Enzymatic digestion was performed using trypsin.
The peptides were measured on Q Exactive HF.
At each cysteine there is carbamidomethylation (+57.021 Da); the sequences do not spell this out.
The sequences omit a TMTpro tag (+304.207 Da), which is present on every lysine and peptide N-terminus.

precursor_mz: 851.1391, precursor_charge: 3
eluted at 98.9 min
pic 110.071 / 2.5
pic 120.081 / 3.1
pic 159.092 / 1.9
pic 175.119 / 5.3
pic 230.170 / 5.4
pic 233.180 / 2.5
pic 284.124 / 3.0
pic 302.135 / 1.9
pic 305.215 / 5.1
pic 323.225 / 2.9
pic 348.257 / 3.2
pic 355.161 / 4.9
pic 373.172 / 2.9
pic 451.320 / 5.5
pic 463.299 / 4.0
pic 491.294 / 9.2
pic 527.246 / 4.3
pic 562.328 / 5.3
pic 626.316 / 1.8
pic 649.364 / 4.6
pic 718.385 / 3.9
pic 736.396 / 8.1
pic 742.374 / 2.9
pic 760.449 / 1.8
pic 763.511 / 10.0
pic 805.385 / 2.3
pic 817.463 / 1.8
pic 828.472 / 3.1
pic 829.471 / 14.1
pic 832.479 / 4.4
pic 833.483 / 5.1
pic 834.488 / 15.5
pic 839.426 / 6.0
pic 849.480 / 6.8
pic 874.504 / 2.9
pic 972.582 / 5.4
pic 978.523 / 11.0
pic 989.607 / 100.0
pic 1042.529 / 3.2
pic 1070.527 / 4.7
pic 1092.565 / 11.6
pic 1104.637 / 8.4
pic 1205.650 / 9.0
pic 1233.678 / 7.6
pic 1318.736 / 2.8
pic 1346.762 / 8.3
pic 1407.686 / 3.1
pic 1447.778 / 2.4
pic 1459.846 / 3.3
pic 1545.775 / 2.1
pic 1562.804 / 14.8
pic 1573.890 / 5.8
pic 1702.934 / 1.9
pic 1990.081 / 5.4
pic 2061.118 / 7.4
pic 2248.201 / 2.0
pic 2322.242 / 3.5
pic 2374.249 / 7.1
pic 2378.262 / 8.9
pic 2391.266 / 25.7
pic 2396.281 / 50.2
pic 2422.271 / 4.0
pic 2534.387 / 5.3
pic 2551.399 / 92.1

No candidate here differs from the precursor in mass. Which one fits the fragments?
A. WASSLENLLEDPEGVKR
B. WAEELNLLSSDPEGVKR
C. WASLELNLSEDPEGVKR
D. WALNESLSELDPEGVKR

WASSLENLLEDPEGVKR, labeled A.

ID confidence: confident
Labelled peaks:
175.119 y1
763.511 y4
989.607 y6
1104.637 y7
1233.678 y8
1346.762 y9
1459.846 y10
1573.890 y11
1702.934 y12
1990.081 y15
2061.118 y16
491.294 b1
562.328 b2
649.364 b3
736.396 b4
849.480 b5
978.523 b6
1092.565 b7
1205.650 b8
1318.736 b9
1447.778 b10
1562.804 b11
972.582 y6-17
718.385 b4-18
1545.775 b11-17
463.299 a1
2551.399 precursor
284.124 PEG internal
159.092 imm. W
305.215 cleaved tag